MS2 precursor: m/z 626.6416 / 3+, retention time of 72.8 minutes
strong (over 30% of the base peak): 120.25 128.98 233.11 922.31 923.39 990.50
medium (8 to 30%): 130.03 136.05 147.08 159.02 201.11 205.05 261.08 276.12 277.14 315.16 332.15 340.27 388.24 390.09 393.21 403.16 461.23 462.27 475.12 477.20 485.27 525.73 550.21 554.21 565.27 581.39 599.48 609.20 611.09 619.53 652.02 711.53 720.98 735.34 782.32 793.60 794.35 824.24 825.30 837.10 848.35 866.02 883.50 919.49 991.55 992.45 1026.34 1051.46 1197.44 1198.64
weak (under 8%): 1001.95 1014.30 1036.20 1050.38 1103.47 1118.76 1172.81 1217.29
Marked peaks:
609.20	y5
825.30	y7
922.31	y8
1050.38	y9
525.73	y9^2
1197.44	y10
599.48	y10^2
794.35	y13^2
866.02	y15^2
205.05	b2
824.24	b14^2
315.16	y3-H2O
550.21	b5-H2O
120.25	Imm-F
923.39	y8+i
1198.64	y10+i
Rank 1: FGSFEIFKPTDEFTGR
Chance of being right: 99%
Elemental formula: C88H124N20O26; Monoisotopic mass: 1876.8996 Da; Mass error: +1.8 ppm; Share of listed intensity explained: 31%; Bonds covered: 9 of 15; Measured neutral mass: 1876.903 Da

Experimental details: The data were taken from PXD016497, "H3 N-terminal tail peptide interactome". Species of origin: Xenopus laevis. Experimental condition: material: egg extract; extract: biotinylated H3.3 N-terminal tail peptide pull-down, streptavidin beads. Protease used: trypsin. Fragmentation by HCD; spectra measured on Orbitrap Fusion. Fragments were measured at unit resolution, so match them within 0.5 m/z.